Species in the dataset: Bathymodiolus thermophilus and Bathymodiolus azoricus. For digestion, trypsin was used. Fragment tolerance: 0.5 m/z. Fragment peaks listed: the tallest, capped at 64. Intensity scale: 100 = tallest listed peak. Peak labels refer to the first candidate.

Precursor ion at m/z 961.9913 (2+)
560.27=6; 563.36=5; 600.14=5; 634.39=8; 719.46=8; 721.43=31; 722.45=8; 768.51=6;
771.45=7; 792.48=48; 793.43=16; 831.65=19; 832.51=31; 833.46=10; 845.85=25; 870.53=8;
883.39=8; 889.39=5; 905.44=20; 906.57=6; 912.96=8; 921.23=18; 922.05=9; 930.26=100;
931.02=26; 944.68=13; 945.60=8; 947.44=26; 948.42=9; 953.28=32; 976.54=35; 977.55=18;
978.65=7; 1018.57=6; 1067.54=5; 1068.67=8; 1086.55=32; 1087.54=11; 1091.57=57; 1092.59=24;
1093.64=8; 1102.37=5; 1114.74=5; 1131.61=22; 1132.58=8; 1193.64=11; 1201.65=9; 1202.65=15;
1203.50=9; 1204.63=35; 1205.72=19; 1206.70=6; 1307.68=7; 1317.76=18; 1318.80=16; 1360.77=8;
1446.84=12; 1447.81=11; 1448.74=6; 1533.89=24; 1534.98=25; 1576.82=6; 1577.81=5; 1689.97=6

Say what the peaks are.
563.36 y5, 634.39 y6, 719.46 b6, 721.43 y7, 722.45 y7 isotope, 792.48 y8, 793.43 y8 isotope, 831.65 y16^2+, 832.51 b7, 833.46 b7 isotope, 905.44 y9, 906.57 y9 isotope, 947.44 b8, 948.42 b8 isotope, 953.28 prec-18^2+, 976.54 y10, 977.55 y10 isotope, 1018.57 b9, 1091.57 y11, 1092.59 y11 isotope, 1131.61 b10, 1132.58 b10 isotope, 1202.65 b11, 1203.50 b11 isotope, 1204.63 y12, 1205.72 y12 isotope, 1317.76 y13, 1318.80 y13 isotope, 1360.77 b13, 1446.84 y14, 1447.81 y14 isotope, 1533.89 y15, 1534.98 y15 isotope, 1576.82 b15, 1577.81 b15 isotope, 1689.97 b16

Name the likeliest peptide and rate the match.
M(ox)NKSELIDAIASATDLSK, 99%